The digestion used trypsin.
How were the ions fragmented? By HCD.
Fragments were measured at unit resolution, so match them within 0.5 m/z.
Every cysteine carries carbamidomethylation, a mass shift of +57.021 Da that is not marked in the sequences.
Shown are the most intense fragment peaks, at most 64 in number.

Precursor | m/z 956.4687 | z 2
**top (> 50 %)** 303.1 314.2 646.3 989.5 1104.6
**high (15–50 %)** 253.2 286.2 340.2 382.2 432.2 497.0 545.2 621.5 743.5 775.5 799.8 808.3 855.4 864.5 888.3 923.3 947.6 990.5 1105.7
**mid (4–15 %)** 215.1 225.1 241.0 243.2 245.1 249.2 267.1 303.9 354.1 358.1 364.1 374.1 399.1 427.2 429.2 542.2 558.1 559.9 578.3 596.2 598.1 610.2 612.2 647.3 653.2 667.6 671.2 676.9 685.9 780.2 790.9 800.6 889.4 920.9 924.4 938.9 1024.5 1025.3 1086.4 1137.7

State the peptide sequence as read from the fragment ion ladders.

The precursor, m/z 956.4687 with charge state 2+, has neutral mass 1910.923 Da.

y fragments, read from the C-terminus, starting with one water and one proton (19.018):
y2 303.1: +284.1 = tentatively F + H, or H + M(+15.99), or K/Q + R, order unknown
y3 432.2: +129.1 = E
y4 545.2: +113.0 = L/I
y5 646.3: +101.1 = T
y6 775.5: +129.2 = E
y7 888.3: +112.8 = L/I
y8 989.5: +101.2 = T
y9 1104.6: +115.1 = D
From the final y ion to the full peptide (MH+): 807.3 = residues left unassigned

The b ions, taken from the N-terminus, build up from a proton (1.007):
b ion 314.2: +313.2 = residues left unassigned
b ion 427.2: +113.0 = L/I
b ion 542.2: +115.0 = D
b ion 671.2: +129.0 = E
b ion 808.3: +137.1 = H
b ion 923.3: +115.0 = D
b ion 1024.5: +101.2 = T

That gives <gap 313.2>LDEHDTLETLE<gap 284.1>; these steps do not settle the rest. L is written for L/I.

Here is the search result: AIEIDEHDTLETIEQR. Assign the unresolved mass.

313.2: AIE, 313.164 by calculation
284.1: QR, 284.160 by calculation
Whole peptide: calculated 1910.922 Da, measured 1910.923.

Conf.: near certain
Annotated peaks: y2 = 303.1; y3 = 432.2; y4 = 545.2; y5 = 646.3; y6 = 775.5; y7 = 888.3; y8 = 989.5; y9 = 1104.6; y10(2+) = 621.5; y11(2+) = 685.9; y12(2+) = 743.5; y13(2+) = 799.8; y14(2+) = 864.5; y15(2+) = 920.9; b3 = 314.2; b4 = 427.2; b5 = 542.2; b6 = 671.2; b7 = 808.3; b8 = 923.3; b9 = 1024.5; y9-H2O = 1086.4; y10-H2O(2+) = 612.2; y13-H2O(2+) = 790.9; b6-H2O = 653.2; a3 = 286.2; p-H2O(2+) = 947.6; y5 M+1 = 647.3; y7 M+1 = 889.4; b8 M+1 = 924.4; y8 M+1 = 990.5; b9 M+1 = 1025.3; y9 M+1 = 1105.7